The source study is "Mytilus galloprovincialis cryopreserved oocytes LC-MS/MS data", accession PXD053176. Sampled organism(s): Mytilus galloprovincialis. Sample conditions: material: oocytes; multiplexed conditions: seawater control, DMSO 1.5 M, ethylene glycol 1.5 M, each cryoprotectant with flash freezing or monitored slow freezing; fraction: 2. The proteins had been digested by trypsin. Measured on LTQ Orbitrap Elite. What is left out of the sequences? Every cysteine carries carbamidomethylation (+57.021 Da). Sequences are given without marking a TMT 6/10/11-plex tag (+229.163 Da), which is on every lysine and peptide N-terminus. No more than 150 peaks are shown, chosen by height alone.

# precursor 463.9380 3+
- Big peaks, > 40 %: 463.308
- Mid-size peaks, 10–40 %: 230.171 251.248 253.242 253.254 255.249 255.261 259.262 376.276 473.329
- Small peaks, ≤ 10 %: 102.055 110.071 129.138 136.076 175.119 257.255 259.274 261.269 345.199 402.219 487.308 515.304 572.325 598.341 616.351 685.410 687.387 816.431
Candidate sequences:
1. DGITAETPK, probability 0.99
Molecular formula: C55[13C]8H106N12[15N]2O20 | Share of listed intensity explained: 31% | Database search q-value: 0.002 | From protein: Vitellogenin domain-containing protein (MGAL_10B068583, A0A8B6DJL7) | Location: 200-208
Peak labels: y1 (376.28), y2 (473.33), b1 (345.20), b2 (402.22), b3 (515.30), b4 (616.35), b5 (687.39), b6 (816.43), y4-H2O (685.41), b4-H2O (598.34), a3 (487.31), imm E (102.06), intact tag (230.17), reporter (129.14)